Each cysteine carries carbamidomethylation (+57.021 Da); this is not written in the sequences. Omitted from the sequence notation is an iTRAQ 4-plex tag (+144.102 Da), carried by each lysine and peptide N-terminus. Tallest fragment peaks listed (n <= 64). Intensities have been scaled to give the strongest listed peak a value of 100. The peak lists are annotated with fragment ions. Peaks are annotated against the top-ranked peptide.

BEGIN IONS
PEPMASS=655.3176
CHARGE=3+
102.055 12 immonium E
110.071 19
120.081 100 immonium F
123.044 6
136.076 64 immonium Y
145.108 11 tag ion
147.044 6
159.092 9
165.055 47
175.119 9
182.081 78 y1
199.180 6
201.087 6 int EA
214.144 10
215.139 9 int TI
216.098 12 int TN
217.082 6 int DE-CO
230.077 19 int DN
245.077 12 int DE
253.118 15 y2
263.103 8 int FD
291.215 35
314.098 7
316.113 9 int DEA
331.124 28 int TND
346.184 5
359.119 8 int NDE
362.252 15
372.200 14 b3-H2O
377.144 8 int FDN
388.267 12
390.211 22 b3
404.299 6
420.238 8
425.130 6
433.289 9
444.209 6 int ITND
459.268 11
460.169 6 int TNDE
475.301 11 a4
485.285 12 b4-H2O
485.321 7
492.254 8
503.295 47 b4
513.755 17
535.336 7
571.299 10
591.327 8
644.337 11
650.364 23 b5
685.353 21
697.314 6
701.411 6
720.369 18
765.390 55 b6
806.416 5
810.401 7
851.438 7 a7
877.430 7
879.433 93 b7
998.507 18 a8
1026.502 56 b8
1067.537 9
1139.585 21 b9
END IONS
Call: SGTIFDNFLITNDEAY (firm)
Calculated monoisotopic mass: 1962.9333 Da; Precursor error: -1.2 ppm; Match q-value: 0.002; Protein match: Calreticulin (Calr, P14211); Residues: 323-338; Precursor neutral mass: 1962.931 Da; Termini: one end was not made by the enzyme

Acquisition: Sample organism: Mus musculus. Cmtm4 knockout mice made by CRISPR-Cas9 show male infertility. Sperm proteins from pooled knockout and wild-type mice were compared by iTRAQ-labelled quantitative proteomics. Sample conditions: material: sperm; itraq mix: Cmtm4 knockout and wild type. Enzyme used for proteolysis: trypsin. Instrument of acquisition: Q Exactive.